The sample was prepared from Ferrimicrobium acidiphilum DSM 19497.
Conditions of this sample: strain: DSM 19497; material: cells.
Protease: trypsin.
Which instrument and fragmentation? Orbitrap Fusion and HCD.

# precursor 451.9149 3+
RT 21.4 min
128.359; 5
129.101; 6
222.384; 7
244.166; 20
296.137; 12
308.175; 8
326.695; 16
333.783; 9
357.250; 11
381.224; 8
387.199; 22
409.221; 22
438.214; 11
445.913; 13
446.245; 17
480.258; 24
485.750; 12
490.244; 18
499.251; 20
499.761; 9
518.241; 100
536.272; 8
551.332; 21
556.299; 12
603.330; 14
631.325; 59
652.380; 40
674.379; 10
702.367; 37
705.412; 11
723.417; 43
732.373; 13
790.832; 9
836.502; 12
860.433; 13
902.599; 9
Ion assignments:
m/z 244.166: y2 +PK
m/z 357.250: y3 +L
m/z 551.332: y5 +GH
m/z 652.380: y6 +T
m/z 326.695: y6^2
m/z 723.417: y7 +A
m/z 836.502: y8 +L
m/z 387.199: b3 +RET
m/z 518.241: b4 +M
m/z 631.325: b5 +L
m/z 702.367: b6 +A
m/z 860.433: b8 +TG
m/z 499.251: b9^2 +H
m/z 129.101: y1-H2O
m/z 705.412: y7-H2O
m/z 490.244: b9-H2O^2
m/z 603.330: a5
m/z 445.913: precursor-H2O^3
m/z 446.245: precursor-NH3^3
m/z 296.137: TGH internal
m/z 308.175: GHL internal
m/z 409.221: TGHL internal
Match: RETMLATGHLPK
Est. probability: 0.99
Mods: none
Molecular formula: C58H100N18O17S
Calculated monoisotopic mass: 1352.7235 Da
Precursor mass error: -0.4 ppm
Explained intensity: 79%
From protein: Serine--tRNA ligase (serS, A0A0D8FR43)
Protein positions: 214-225
Taxon: Ferrimicrobium acidiphilum
Residues the ladder does not order: R1-T3, P11-K12